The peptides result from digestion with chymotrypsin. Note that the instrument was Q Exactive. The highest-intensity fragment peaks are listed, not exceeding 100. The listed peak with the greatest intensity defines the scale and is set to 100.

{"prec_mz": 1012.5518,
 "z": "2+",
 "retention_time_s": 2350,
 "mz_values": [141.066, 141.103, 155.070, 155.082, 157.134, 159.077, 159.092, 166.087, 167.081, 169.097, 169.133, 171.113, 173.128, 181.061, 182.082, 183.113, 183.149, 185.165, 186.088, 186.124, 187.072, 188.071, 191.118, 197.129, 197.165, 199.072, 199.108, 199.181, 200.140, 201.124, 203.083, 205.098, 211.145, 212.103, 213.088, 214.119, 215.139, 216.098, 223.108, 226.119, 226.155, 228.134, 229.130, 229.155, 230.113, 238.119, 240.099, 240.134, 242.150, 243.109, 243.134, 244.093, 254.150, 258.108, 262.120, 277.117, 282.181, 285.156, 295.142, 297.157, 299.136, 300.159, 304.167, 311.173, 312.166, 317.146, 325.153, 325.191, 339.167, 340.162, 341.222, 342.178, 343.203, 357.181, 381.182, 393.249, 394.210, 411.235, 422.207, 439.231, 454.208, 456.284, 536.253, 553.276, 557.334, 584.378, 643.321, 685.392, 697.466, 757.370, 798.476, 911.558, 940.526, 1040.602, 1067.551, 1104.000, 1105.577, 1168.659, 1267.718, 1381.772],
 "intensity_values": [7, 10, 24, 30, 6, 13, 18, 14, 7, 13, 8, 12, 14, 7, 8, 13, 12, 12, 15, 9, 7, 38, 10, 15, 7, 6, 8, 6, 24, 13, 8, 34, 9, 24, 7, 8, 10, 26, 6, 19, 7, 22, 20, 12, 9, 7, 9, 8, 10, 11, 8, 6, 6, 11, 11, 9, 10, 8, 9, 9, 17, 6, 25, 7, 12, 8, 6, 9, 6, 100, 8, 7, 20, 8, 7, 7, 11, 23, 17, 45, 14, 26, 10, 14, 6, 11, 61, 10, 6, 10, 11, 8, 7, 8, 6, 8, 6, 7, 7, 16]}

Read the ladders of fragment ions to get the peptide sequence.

The neutral mass is 2023.089 Da for the 2+ precursor at m/z 1012.5518.

y-ion ladder, read starting at the C-terminus, from H2O plus a proton (19.018):
y1 205.098: +186.080 = W
y2 304.167: +99.069 = V
y? 643.321: +339.154 = an unassigned stretch
y? 757.370: +114.049 = N
Remaining mass between the last y ion and MH+: 1266.73 = an unassigned stretch

We read the b series from the N-terminus, starting from a proton (1.007):
b? 343.203: +342.196 = a gap that fits R + W (order open)
b? 456.284: +113.081 = L/I
b? 557.334: +101.050 = T
b? 685.392: +128.058 = Q
b? 798.476: +113.084 = L/I
b? 911.558: +113.082 = L/I
b? 1040.602: +129.044 = E
b? 1168.659: +128.057 = Q
b? 1381.772: +213.113 = a gap that fits G + R, or N + V (order open)

Given the precursor mass, the b ion at 1168.659 and the y ion at 757.370 break bonds that are 99.07 apart: V

The steps fix <342.196>LTQLLEQVN<339.154>VW, where a mass stands for residues that they leave open. L stands for leucine or isoleucine, which have the same mass.

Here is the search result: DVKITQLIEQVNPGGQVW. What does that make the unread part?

342.196 = DVK (calculated 342.190)
339.154 = PGGQ (calculated 339.154)
Total: 2023.074 Da calculated, 2023.089 Da from the precursor.

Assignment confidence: firm, 99%
Assignments:
* 159.092 = imm(W)
* 205.098 = y1
* 212.103 = internal-PGG
* 243.109 = internal-GGQ
* 285.156 = internal-GQV
* 304.167 = y2
* 311.173 = internal-VNP
* 325.191 = b3-H2O
* 339.167 = internal-EQV-H2O
* 340.162 = internal-PGGQ
* 342.178 = internal-QVN
* 343.203 = b3
* 357.181 = internal-EQV
* 439.231 = internal-QVNP
* 456.284 = b4
* 557.334 = b5
* 643.321 = y6
* 685.392 = b6
* 757.370 = y7
* 798.476 = b7
* 911.558 = b8
* 1040.602 = b9
* 1168.659 = b10
* 1381.772 = b12